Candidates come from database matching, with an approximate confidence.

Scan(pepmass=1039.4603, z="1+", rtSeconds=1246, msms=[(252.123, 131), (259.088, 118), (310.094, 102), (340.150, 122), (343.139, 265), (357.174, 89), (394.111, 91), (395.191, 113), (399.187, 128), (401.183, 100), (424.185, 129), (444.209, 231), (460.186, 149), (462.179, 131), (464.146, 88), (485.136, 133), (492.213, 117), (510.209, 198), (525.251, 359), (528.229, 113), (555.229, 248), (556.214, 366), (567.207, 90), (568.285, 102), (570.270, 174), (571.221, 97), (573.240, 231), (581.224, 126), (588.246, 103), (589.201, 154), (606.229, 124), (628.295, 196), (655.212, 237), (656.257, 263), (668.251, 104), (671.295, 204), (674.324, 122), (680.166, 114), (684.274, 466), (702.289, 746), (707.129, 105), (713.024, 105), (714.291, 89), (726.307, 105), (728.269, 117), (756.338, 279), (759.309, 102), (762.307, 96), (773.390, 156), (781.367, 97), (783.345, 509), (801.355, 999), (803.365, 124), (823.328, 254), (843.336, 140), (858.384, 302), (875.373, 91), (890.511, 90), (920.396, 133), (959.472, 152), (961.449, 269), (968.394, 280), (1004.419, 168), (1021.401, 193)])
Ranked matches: {"EESLNEVGY": "confident, 99%"}
Modified residues: none; Elemental formula: C44H66N10O19; Explained intensity: 36%; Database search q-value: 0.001; Protein match: Transitional endoplasmic reticulum ATPase (VCP, P55072); Measured neutral mass: 1038.453 Da; Order taken from the database: S3-N5
Peaks accounted for: 801.36: b7, 702.29: b6, 783.35: b7-H2O, 684.27: b6-H2O, 556.21: b5-NH3, 858.38: b8, 555.23: b5-H2O, 573.24: b5, 444.21: int ESLN, 259.09: b2, 781.37: y7, 357.17: int LNE

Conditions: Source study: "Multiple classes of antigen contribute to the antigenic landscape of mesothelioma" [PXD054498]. The sample material stems from Homo sapiens. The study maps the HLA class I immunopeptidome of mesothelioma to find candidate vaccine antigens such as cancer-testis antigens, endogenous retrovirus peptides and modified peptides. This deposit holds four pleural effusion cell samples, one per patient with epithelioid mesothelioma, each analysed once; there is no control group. Conditions of this sample: material: pleural effusion cells; clinical group: epithelioid malignant pleural mesothelioma; extract: HLA class I peptides (W6/32 immunoprecipitation). No protease was used to prepare these peptides. Mass spectrometer: Bruker Daltonics timsTOF series.